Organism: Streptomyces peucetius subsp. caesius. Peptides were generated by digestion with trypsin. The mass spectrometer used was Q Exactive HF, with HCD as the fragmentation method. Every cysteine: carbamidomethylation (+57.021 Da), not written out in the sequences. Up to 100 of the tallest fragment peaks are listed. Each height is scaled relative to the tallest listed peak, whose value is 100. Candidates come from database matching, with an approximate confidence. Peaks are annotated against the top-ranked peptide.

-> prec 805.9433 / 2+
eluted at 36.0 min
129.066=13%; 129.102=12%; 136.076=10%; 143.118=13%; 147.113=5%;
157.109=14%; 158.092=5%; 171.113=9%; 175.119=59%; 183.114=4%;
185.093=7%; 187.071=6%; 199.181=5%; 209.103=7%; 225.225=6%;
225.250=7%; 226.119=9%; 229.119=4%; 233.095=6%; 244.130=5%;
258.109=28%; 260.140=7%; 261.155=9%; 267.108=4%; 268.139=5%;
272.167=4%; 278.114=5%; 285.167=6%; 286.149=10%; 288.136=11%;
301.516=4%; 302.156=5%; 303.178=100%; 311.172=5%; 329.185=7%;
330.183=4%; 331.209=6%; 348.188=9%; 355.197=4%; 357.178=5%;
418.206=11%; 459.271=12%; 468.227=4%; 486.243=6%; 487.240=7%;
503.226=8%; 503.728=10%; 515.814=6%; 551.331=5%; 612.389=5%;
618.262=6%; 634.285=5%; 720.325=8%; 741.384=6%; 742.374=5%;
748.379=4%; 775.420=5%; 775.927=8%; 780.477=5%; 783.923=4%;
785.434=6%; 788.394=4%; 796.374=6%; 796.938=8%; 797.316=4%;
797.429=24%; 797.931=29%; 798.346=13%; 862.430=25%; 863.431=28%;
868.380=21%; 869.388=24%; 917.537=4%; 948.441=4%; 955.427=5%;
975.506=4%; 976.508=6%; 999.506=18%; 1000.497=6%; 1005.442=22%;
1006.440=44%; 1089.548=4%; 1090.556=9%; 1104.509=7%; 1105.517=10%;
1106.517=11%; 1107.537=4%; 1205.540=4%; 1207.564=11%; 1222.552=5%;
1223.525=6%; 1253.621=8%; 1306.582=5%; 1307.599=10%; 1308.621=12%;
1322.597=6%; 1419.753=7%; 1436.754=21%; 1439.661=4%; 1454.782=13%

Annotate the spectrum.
[(136.076, "imm Y"), (157.109, "y1-H2O"), (158.092, "y1-NH3"), (175.119, "y1"), (268.139, "b2-NH3"), (285.167, "b2"), (459.271, "b8++"), (515.814, "b9++"), (551.331, "b10++"), (612.389, "b5"), (780.477, "b7"), (796.938, "prec-H2O++"), (797.429, "prec-NH3++"), (797.931, "prec-NH3++ 13C"), (917.537, "b8"), (999.506, "y9"), (1419.753, "b13-NH3"), (1454.782, "y13")]

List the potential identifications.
{"RQLTIPAHLAYGDR": "99%"}

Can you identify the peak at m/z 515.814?
At m/z 515.814 the ion is b9++, which denotes the first 9 residues (RQLTIPAHL), charge 2+.